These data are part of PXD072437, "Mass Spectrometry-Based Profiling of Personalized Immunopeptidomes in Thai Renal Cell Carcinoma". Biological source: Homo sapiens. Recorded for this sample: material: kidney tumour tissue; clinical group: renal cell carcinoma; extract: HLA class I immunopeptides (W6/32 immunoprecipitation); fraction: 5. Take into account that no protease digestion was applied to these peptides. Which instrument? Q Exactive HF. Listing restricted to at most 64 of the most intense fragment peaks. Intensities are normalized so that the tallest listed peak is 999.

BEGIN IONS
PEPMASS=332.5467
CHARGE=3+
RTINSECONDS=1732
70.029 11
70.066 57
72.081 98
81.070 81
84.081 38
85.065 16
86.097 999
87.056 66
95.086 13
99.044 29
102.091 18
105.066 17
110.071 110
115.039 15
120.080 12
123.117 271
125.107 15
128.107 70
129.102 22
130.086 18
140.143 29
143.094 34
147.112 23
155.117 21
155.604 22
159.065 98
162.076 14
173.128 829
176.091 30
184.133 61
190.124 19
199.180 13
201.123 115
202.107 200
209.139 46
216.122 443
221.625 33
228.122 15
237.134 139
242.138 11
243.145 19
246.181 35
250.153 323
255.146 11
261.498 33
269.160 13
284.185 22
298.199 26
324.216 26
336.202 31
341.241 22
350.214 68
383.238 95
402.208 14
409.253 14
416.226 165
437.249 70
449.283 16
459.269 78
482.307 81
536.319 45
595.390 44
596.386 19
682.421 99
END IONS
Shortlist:
1. SILSIVHVK (almost certain)
Molecular formula: C46H82N12O12
Precursor mass error: +0.8 ppm
Explained intensity: 53%
Cleavages seen: 7 of 8
Protein: C-Jun-amino-terminal kinase-interacting protein 4 (SPAG9, O60271)
Location: 1002-1010
Precursor neutral mass: 994.618 Da
Identified fragments: {"y1": 147.112, "y2": 246.181, "y3": 383.238, "y4": 482.307, "y5": 595.390, "y5^2": 298.199, "y6": 682.421, "b2": 201.123, "y1-H2O": 129.102, "y1-NH3": 130.086, "a2": 173.128, "internal VH-CO": 209.139, "internal VH": 237.134, "internal VHV": 336.202, "internal SIVH": 437.249, "internal IVHV": 449.283, "immonium V": 72.081, "immonium K-NH3": 84.081, "immonium L/I": 86.097, "immonium H": 110.071}